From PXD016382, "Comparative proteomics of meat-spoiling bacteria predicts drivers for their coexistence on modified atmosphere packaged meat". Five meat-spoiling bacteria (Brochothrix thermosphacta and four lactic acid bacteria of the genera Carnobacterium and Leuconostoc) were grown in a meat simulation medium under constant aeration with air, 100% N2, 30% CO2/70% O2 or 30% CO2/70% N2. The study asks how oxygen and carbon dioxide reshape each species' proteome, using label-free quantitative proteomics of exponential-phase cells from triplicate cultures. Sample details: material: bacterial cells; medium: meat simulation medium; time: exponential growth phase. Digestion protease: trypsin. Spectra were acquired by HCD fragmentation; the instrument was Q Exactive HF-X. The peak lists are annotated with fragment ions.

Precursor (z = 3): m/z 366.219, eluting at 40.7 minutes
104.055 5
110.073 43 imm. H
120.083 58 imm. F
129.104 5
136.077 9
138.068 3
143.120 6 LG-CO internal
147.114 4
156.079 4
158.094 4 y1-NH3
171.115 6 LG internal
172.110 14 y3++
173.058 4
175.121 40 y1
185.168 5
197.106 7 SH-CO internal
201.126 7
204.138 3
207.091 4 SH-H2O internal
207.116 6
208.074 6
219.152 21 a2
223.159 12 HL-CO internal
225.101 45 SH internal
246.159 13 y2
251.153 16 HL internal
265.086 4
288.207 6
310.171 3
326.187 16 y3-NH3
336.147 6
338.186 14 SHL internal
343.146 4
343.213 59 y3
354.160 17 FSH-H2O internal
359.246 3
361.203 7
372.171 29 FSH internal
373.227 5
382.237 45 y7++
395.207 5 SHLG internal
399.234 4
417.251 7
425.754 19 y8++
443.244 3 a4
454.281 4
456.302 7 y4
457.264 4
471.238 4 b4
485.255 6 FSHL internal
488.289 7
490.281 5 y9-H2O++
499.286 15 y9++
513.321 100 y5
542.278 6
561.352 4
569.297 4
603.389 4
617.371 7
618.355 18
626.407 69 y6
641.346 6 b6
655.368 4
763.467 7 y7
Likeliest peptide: VFSHLGIPAR
Conf.: 99%
Modified residues: none
Monoisotopic mass: 1095.6189 Da
Cleavages seen: 9 of 9
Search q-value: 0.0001
Protein: Aspartokinase (C122C_0616, A0A9Q3SWE8)
Position in protein: 130-139
Organism: Leuconostoc gasicomitatum
Measured neutral mass: 1095.635 Da
Order not shown by the fragments: none